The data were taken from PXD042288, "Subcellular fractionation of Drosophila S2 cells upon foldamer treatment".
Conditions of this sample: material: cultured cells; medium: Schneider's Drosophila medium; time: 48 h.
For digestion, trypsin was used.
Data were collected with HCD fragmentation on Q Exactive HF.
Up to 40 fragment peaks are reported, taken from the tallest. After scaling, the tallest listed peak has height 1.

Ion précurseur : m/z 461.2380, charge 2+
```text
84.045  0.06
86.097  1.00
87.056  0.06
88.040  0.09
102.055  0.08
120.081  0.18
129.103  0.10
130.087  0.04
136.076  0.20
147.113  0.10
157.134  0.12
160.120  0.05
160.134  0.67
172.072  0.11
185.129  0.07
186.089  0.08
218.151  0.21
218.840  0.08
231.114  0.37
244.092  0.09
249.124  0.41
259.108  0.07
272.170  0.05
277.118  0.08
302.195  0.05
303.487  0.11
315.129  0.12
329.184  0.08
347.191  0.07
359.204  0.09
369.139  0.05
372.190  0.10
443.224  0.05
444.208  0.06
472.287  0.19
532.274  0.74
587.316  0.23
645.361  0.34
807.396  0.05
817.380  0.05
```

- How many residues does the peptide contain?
  8 residues.

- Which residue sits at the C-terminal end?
  That is lysine (K).

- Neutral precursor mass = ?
  920.461 Da, calculated as (m/z − 1.00728) × 2.

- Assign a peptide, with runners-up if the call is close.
  1) EFLANEAK, probability 0.99

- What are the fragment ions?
  84.045,E-H2O immonium
86.097,L/I immonium
87.056,N immonium
102.055,a1
120.081,F immonium
129.103,y1-H2O
130.087,y1-NH3
147.113,y1
157.134,int. LA-CO
185.129,int. LA
186.089,int. AN
218.151,y2
244.092,int. NE
249.124,a2
259.108,b2-H2O
277.118,b2
315.129,int. ANE
329.184,y3-H2O
347.191,y3
372.190,b3-H2O
443.224,b4-H2O
444.208,y4-NH3
532.274,y5
645.361,y6

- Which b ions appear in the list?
  b2.